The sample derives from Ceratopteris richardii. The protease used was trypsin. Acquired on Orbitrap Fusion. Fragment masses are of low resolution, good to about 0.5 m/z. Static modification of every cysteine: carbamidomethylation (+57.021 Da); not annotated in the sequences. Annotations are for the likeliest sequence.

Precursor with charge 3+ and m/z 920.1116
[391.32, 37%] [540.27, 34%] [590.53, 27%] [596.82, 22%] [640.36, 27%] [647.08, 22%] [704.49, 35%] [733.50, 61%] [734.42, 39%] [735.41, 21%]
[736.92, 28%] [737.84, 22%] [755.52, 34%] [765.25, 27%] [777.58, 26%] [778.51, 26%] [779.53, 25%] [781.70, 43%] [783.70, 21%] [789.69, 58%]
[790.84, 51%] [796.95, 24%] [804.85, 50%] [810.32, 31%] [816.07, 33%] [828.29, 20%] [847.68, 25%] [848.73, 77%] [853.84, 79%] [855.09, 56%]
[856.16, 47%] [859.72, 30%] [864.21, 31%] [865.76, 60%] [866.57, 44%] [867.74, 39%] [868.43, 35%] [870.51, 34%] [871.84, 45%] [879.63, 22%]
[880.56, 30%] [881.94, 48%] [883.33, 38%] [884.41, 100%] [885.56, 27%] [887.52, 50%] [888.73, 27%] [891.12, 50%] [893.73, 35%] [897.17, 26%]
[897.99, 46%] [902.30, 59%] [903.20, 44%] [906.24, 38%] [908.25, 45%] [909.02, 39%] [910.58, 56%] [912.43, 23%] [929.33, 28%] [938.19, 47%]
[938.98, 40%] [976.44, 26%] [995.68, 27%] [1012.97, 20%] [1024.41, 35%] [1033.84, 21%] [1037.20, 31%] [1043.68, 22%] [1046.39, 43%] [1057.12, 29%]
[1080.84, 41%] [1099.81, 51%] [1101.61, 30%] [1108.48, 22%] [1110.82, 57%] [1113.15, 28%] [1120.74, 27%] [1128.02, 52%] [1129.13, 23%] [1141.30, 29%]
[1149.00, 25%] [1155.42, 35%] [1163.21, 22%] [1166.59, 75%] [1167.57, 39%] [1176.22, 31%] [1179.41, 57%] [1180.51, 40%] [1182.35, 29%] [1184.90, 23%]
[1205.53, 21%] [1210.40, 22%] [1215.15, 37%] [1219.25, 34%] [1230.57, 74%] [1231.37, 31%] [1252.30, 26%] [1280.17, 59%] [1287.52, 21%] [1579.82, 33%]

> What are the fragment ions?
391.32,y3+
540.27,b5+
590.53,y10++
647.08,y11++
765.25,b7-H2O+
847.68,y7+
853.84,y15++
880.56,y16-H2O++
883.33,b17++
884.41,b8+
885.56,b8+ iso1
938.19,y17++
976.44,y8-H2O+
1012.97,b19++
1128.02,b21++
1166.59,y21++
1179.41,y10+
1184.90,b22++
1230.57,y22++
1287.52,y23++
1579.82,b15+

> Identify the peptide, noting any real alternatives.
{"NAIQLENTPAQDGNLGQM[Oxidation]ITEIEDK": "near certain"}

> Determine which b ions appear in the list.
b5, b8, b15, b17, b19, b21 and b22.

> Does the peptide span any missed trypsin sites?
Zero.

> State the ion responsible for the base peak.
m/z 884.41 is b8+: the first 8 residues (NAIQLENT), charge 1+.

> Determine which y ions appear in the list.
y3, y7, y10, y11, y15, y17, y21, y22 and y23.